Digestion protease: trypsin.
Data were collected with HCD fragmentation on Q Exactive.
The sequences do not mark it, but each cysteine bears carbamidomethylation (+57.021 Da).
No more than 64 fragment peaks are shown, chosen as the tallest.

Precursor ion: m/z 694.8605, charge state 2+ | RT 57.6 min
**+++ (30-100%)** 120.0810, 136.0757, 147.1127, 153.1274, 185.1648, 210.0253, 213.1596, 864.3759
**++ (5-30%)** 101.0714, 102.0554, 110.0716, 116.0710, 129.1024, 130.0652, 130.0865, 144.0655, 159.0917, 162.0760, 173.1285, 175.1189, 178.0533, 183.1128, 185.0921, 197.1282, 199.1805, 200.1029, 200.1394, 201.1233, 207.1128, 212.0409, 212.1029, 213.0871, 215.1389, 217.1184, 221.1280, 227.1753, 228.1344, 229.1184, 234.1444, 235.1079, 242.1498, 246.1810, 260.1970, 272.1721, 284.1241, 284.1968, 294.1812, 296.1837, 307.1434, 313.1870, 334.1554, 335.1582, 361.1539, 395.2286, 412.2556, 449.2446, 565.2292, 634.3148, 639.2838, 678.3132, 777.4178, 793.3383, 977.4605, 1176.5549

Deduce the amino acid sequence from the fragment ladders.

The precursor's neutral mass is 1387.706 Da, given m/z 694.8605 and charge 2+.

The y series is read from the C-terminus and starts from water plus a proton (19.018):
y1 147.1127: +128.0949 = K
y2 307.1434: +160.0307 = C(+57.02)
y4 565.2292: +258.0858 = perhaps E + E
y5 678.3132: +113.0840 = L/I
y6 793.3383: +115.0251 = D
y7 864.3759: +71.0376 = A
y8 977.4605: +113.0846 = L/I
y10 1176.5549: +199.0944 = a gap, perhaps A + Q
From the end of the y ladder to the whole peptide (MH+): 212.16 = a gap, perhaps L/I + V

b ions in order from the N-terminus, measured from a proton (1.007):
b2 213.1596: +212.1523 = a gap, perhaps L/I + V
b3 284.1968: +71.0372 = A
b4 412.2556: +128.0588 = Q

Combined: <212.1523>AQLADL<258.0858>CK. These steps give only the mass of each gap. Leu and Ile weigh the same, so both are written L.

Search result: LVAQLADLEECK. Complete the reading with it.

212.1523 Da is LV, whose residues add up to 212.152.
258.0858 Da is EE, whose residues add up to 258.085.
Its calculated mass is 1387.702 Da, and the precursor gives 1387.706.

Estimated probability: 0.99
What each peak is: 147.1127 [y1] | 307.1434 [y2] | 565.2292 [y4] | 678.3132 [y5] | 793.3383 [y6] | 864.3759 [y7] | 977.4605 [y8] | 1176.5549 [y10] | 213.1596 [b2] | 284.1968 [b3] | 412.2556 [b4] | 129.1024 [y1-H2O] | 130.0865 [y1-NH3] | 395.2286 [b4-NH3] | 185.1648 [a2] | 313.1870 [int(AQL)] | 101.0714 [imm(Q)] | 102.0554 [imm(E)]